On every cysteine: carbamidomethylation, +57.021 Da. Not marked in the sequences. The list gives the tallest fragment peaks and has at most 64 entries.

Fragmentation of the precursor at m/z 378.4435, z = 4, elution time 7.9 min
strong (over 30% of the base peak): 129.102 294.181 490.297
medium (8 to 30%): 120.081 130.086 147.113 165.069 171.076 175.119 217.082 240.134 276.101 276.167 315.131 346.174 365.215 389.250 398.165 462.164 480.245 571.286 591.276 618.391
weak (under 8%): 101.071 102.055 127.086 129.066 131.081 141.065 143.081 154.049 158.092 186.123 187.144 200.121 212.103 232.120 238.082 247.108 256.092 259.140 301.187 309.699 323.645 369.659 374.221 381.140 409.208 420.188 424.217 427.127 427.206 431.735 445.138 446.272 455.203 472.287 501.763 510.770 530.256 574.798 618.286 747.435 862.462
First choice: SM[+15.9949]KGAGTDEKTLTR
ID confidence: confident
Not ruled out: none in contention
Calculated monoisotopic mass: 1509.7457 Da
Explained intensity: 31%
Bond coverage: 10 of 13
Source protein: Annexin A6 (ANXA6, P08133)
Protein's organism: Homo sapiens
Order not shown by the fragments: S1-K3, G6-T7
Peaks accounted for: y4 490.297, y3 389.250, y2 276.167, y6-H2O(2+) 365.215, y1 175.119, b2-CH4SO 171.076, y5 618.391, y7(2+) 431.735, y6(2+) 374.221, y4-H2O 472.287, y6 747.435, y5(2+) 309.699, Imm-E 102.055, y2-NH3 259.140, y9(2+) 510.770, y9-H2O(2+) 501.763, y3-H2O(2+) 186.123, y11(2+) 574.798, y5-NH3(2+) 301.187, b4 420.188, y7 862.462, y1-NH3 158.092

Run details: Organism(s): Homo sapiens. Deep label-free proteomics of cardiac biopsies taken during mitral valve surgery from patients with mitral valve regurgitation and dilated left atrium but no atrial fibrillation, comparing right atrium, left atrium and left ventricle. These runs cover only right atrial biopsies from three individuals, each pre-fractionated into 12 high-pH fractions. Recorded for this sample: material: right atrium biopsy; clinical group: mitral valve regurgitation; fraction: 4. Peptides were generated by digestion with trypsin. These are HCD spectra acquired on Q Exactive.